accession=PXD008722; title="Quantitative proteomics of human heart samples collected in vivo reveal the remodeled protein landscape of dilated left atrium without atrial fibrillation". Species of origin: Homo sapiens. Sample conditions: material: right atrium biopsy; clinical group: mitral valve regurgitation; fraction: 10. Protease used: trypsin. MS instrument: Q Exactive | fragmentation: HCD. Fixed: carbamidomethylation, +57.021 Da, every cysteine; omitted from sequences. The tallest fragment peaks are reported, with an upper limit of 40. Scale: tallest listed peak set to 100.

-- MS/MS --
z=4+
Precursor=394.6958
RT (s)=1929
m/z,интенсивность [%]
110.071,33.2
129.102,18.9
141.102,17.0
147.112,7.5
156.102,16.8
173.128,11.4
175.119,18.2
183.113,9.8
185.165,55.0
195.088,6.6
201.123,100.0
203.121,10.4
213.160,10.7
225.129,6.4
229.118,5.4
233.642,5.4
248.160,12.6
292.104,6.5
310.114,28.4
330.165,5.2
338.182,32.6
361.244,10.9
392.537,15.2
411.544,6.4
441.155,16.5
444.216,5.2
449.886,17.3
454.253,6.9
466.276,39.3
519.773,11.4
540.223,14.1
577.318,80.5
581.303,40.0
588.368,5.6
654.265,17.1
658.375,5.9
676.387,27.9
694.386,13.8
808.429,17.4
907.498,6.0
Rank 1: DIDGHMVNLDKYR [confident]
Chemical formula: C67H106N20O22S
Calculated mass: 1574.7511 Da
Taxon: Homo sapiens
Observed mass: 1574.754 Da
Order not fixed by the main ion series: D1-I2
Assignments: 175.119 (y1+) | 338.182 (y2+) | 466.276 (y3+) | 233.642 (y3++) | 581.303 (y4+) | 694.386 (y5+) | 808.429 (y6+) | 907.498 (y7+) | 454.253 (y7++) | 519.773 (y8++) | 392.537 (y9+++) | 411.544 (y10+++) | 449.886 (y11+++) | 229.118 (b2+) | 225.129 (y3-NH3++) | 201.123 (a2+) | 195.088 (internal GH) | 310.114 (internal DGH) | 441.155 (internal DGHM) | 110.071 (immonium H)